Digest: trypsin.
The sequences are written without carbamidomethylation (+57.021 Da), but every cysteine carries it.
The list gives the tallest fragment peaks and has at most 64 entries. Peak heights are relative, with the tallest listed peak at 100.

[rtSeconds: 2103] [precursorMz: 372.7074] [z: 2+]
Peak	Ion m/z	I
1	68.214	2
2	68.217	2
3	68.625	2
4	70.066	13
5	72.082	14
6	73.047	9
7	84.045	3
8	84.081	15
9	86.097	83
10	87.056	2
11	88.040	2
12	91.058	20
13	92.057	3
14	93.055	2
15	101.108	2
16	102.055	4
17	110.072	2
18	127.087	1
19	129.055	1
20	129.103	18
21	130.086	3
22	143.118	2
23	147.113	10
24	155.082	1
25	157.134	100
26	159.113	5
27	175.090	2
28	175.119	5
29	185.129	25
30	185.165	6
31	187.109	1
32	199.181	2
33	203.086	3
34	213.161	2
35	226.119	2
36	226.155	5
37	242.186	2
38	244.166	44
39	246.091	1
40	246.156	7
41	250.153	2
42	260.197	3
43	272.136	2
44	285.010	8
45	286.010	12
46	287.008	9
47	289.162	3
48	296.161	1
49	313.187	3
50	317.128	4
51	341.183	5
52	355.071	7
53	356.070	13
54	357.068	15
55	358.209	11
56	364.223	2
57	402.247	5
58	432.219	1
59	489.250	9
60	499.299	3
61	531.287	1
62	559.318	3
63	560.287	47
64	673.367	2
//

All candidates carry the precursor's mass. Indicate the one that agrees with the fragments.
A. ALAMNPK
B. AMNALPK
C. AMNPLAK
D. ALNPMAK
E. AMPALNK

Choose A, ALAMNPK. Count the b and y ions that match: 7 for A, 5 for B, 4 for C, 4 for D and 3 for E.

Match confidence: 0.99
Labelled peaks: 147.113 = y1, 244.166 = y2, 358.209 = y3, 489.250 = y4, 560.287 = y5, 673.367 = y6, 185.129 = b2, 129.103 = y1-H2O, 130.086 = y1-NH3, 226.155 = y2-H2O, 341.183 = y3-NH3, 272.136 = y5-NH3++, 157.134 = a2, 175.090 = int AM-CO, 203.086 = int AM, 246.091 = int MN, 317.128 = int AMN, 70.066 = imm P, 84.081 = imm K-NH3, 86.097 = imm L/I, 87.056 = imm N, 101.108 = imm K